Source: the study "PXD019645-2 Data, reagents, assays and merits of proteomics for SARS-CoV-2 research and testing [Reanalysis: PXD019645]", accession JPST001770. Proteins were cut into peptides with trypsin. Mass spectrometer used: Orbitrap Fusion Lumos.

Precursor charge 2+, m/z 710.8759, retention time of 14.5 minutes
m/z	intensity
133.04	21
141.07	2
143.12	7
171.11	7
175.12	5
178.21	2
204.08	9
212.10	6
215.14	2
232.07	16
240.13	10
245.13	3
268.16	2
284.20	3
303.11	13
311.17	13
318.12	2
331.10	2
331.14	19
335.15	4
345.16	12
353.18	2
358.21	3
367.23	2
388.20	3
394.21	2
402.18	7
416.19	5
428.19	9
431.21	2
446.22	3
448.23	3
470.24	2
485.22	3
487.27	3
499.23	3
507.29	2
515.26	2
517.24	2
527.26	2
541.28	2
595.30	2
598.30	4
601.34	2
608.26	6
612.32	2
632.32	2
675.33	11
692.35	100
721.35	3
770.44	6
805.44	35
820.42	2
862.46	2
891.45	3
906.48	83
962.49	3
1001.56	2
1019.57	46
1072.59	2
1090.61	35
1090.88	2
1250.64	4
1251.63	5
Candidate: VAC[Carbamidomethyl]ALTLPFIC[Carbamidomethyl]R
Est. probability: 99%
PTMs: carbamidomethylation on C3 and carbamidomethylation on C11
Chemical formula: C63H105N17O16S2
Monoisotopic mass: 1419.7367 Da
Observed mass: 1419.737 Da
Peak labels: imm. C(cam) = 133.04, a2 = 143.12, b2 = 171.11, y1 = 175.12, int AC[Carbamidomethyl]-CO = 204.08, int LT = 215.14, int AC[Carbamidomethyl] = 232.07, int PF = 245.13, int AC[Carbamidomethyl]A = 303.11, y2-NH3 = 318.12, b3 = 331.14, y2 = 335.15, int C[Carbamidomethyl]AL = 345.16, int LPF = 358.21, b4 = 402.18, y3-NH3 = 431.21, y3 = 448.23, a5 = 487.27, b5 = 515.26, y4 = 595.30, b6-H2O = 598.30, y5-NH3 = 675.33, y5 = 692.35, y6 = 805.44, y7 = 906.48, y8-H2O = 1001.56, y8 = 1019.57, y9-H2O = 1072.59, y9 = 1090.61, y10 = 1250.64